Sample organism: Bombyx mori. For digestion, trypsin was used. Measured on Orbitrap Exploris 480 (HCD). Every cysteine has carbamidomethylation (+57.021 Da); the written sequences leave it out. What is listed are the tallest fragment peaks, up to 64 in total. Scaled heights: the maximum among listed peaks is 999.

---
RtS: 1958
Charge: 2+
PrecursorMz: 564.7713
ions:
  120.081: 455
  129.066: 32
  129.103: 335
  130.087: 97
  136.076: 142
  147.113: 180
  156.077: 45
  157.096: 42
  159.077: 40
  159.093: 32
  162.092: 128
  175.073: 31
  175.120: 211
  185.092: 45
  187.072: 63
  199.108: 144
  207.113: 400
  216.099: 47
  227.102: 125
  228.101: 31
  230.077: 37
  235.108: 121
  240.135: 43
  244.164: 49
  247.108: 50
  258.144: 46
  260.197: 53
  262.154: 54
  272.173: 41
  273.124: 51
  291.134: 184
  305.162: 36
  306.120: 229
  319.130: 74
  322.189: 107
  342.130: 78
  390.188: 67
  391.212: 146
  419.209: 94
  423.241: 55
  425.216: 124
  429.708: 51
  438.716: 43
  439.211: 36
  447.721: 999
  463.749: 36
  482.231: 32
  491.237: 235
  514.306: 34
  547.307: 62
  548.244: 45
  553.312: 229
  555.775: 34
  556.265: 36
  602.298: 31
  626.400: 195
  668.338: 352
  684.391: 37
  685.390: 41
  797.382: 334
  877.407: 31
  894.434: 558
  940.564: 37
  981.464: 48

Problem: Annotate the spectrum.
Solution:
120.081	F immonium
136.076	Y immonium
157.096	SP-CO internal
175.120	y1
185.092	SP internal
199.108	PE-CO internal
207.113	a2
227.102	PE internal
235.108	b2
262.154	y2
342.130	PED internal
390.188	y6-H2O++
425.216	y3
438.716	y7-H2O++
439.211	y7-NH3++
447.721	y7++
482.231	y8-H2O++
491.237	y8++
553.312	y4
668.338	y5
797.382	y6
877.407	y7-NH3
894.434	y7
981.464	y8

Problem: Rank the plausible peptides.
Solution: FSPEDKYSR
Confidence in the match: very strong

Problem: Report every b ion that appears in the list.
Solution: b2.

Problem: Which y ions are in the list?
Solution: y1, y2, y3, y4, y5, y6, y7 and y8.

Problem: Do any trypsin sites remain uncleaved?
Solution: After K6; 1 in total.

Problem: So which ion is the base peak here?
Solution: m/z 447.721 corresponds to y7++, i.e. the last 7 residues (PEDKYSR), charge 2+.